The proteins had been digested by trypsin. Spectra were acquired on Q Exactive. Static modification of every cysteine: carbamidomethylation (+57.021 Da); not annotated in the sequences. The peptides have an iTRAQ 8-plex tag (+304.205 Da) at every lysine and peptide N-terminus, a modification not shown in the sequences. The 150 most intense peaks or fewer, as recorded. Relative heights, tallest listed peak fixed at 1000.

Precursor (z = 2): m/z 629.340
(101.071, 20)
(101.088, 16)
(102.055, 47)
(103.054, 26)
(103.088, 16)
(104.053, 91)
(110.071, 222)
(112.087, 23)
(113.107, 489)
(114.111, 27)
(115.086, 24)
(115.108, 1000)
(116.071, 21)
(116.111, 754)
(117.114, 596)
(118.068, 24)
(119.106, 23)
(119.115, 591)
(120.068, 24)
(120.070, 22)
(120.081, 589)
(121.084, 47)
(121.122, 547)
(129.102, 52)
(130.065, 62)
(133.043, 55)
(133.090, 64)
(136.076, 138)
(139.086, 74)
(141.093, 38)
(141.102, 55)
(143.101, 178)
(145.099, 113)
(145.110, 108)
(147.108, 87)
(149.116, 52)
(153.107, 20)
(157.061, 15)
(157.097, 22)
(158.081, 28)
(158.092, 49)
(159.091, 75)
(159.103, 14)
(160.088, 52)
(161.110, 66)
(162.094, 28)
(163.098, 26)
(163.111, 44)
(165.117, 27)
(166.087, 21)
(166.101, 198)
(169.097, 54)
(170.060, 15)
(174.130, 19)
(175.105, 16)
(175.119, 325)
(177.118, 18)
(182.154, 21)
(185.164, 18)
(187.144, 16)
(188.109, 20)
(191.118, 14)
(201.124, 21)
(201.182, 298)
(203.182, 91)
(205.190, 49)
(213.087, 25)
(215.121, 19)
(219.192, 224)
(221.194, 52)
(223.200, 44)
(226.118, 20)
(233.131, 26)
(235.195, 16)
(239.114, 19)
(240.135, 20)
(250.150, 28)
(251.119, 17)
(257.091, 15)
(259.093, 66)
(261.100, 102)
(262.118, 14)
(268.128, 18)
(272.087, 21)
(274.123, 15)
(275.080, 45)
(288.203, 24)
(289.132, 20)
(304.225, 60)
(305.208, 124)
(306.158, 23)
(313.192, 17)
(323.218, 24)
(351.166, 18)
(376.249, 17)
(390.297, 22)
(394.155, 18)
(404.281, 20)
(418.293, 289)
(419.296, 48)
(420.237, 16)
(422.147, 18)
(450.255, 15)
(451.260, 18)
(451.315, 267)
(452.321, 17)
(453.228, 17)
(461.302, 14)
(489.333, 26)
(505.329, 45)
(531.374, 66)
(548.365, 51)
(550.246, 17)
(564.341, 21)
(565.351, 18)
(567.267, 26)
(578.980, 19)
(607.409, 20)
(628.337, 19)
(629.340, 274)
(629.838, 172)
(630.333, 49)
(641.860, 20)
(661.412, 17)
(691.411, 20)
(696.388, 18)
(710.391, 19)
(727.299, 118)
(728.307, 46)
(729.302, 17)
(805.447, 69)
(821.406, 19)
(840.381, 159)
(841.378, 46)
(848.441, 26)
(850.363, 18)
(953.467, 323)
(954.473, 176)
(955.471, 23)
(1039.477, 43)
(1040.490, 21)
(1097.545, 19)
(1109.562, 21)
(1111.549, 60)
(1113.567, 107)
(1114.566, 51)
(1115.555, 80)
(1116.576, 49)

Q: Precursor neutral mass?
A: 1256.665 Da, where the mass equals 2 times (m/z − 1.00728).

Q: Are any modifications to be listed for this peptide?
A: No, there is none to report.

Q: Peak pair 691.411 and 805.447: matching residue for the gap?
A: Between the peaks lies a gap of 114.036, matching asparagine (N), for which the residue mass is 114.043.

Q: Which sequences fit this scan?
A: LLCNFMR
Assignment confidence: firm, 99%

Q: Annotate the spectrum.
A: 104.053 [immonium M]; 112.087 [immonium R-NH3]; 113.107 [tag reporter]; 114.111 [tag reporter]; 115.108 [tag reporter]; 116.111 [tag reporter]; 117.114 [tag reporter]; 119.106 [tag reporter]; 119.115 [tag reporter]; 121.122 [tag reporter]; 133.043 [immonium C(cam)]; 158.092 [y1-NH3]; 175.119 [y1]; 289.132 [y2-NH3]; 306.158 [y2]; 390.297 [a1]; 418.293 [b1]; 419.296 [b1 isotope]; 422.147 [internal CNF]; 453.228 [y3]; 531.374 [b2]; 550.246 [y4-NH3]; 567.267 [y4]; 629.340 [precursor 2+]; 629.838 [precursor 2+ isotope]; 691.411 [b3]; 727.299 [y5]; 728.307 [y5 isotope]; 805.447 [b4]; 840.381 [y6]; 841.378 [y6 isotope]

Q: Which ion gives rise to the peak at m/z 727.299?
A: Peak m/z 727.299 -> y5: the last 5 residues (CNFMR), charge 1+.

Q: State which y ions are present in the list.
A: y1, y2, y3, y4, y5 and y6.

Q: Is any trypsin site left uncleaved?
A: Missed sites: 0.

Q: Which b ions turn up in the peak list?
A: b1, b2, b3 and b4.